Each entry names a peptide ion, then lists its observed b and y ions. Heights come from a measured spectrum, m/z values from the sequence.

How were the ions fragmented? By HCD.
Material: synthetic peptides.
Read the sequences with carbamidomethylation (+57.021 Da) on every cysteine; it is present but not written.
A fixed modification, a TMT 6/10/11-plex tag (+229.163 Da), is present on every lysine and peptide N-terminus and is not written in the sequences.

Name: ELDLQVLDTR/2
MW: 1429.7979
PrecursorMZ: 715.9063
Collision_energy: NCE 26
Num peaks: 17
175.119 50 y1
276.167 999 y2
359.213 70 b1
391.194 20 y3
472.297 30 b2
504.278 10 y4
587.324 260 b3
603.346 10 y5
700.408 40 b4
731.405 10 y6
828.466 90 b5
844.489 190 y7
927.535 80 b6
959.516 30 y8
1040.619 50 b7
1072.600 50 y9
1155.646 629 b8

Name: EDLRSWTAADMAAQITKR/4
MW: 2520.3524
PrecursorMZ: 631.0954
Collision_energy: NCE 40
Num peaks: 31
175.119 370 y1
266.692 20 y2++
359.213 150 b1
372.216 120 b4++
373.758 20 y4++
415.732 20 b5++
437.787 40 y5++
473.306 50 y6++
474.240 999 b2
508.824 60 y7++
532.377 20 y2
559.296 50 b7++
574.345 330 y8++
587.324 80 b3
594.814 80 b8++
630.333 80 b9++
631.858 410 y9++
633.424 30 y3
667.377 90 y10++
683.381 360 y16+++
687.846 699 b10++
702.895 140 y11++
746.509 20 y4
783.088 30 b17+++
788.885 100 b12++
824.404 80 b13++
874.567 20 y5
888.433 30 b14++
889.975 50 y14++
945.604 40 y6
1016.641 20 y7

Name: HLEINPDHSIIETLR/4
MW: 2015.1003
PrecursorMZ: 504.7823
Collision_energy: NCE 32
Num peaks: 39
175.119 140 y1
184.118 110 b1++
240.660 130 b2++
288.203 40 y2
305.182 889 b3++
316.192 30 y5++
361.724 220 b4++
367.229 999 b1
389.251 240 y3
394.216 10 y10+++
395.879 250 b8+++
418.745 370 b5++
424.889 290 b9+++
462.584 20 b10+++
467.271 20 b6++
480.313 350 b2
484.780 310 y8++
500.279 220 b11+++
518.293 529 y4
524.785 210 b7++
542.293 80 y9++
590.820 599 y10++
593.314 90 b8++
609.356 899 b3
631.377 769 y5
636.830 130 b9++
647.841 340 y11++
693.372 40 b10++
704.383 150 y12++
722.440 170 b4
744.461 380 y6
749.914 20 b11++
768.904 70 y13++
831.493 470 y7
836.483 140 b5
968.552 130 y8
1048.562 60 b7
1083.579 30 y9
1180.632 60 y10

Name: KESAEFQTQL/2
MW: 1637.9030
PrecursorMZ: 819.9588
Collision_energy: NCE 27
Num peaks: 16
260.160 90 y2
361.208 120 y3
489.267 30 y4
502.295 90 b5++
575.829 70 b6++
587.428 30 b1
636.335 30 y5
639.858 430 b7++
690.382 500 b8++
716.471 40 b2
754.411 999 b9++
874.540 30 b4
1003.582 80 b5
1150.651 60 b6
1278.709 110 b7
1379.757 60 b8

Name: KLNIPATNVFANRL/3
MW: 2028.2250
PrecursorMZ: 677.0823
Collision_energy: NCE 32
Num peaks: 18
294.218 42 b1++
350.760 83 b2++
407.781 999 b3++
464.323 666 b4++
473.283 42 y4
548.368 125 b6++
551.804 83 y10++
598.892 83 b7++
620.352 125 y5
655.913 208 b8++
705.448 125 b9++
719.420 42 y6
814.555 83 b3
833.463 42 y7
927.639 83 b4
934.510 83 y8
1005.548 42 y9
1102.600 333 y10

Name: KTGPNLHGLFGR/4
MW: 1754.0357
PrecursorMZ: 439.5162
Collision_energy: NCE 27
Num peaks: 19
175.119 50 y1
232.140 20 y2
294.218 20 b1++
343.690 320 y6++
344.742 10 b2++
373.252 140 b3++
379.209 140 y3
400.232 30 y7++
402.917 160 b7+++
421.924 240 b8+++
459.619 50 b9+++
478.800 999 b5++
492.293 130 y4
508.641 10 b10+++
527.649 50 b11+++
535.342 979 b6++
549.314 859 y5
603.872 10 b7++
686.373 110 y6

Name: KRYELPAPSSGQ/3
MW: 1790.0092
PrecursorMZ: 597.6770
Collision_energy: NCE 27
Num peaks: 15
147.076 360 y1
204.098 260 y2
291.130 140 y3
378.162 10 y4
475.215 310 y5
518.321 90 b4++
546.252 10 y6
574.863 150 b5++
623.390 50 b6++
643.305 40 y7
658.908 999 b7++
707.435 20 b8++
750.951 410 b9++
794.467 430 b10++
822.977 539 b11++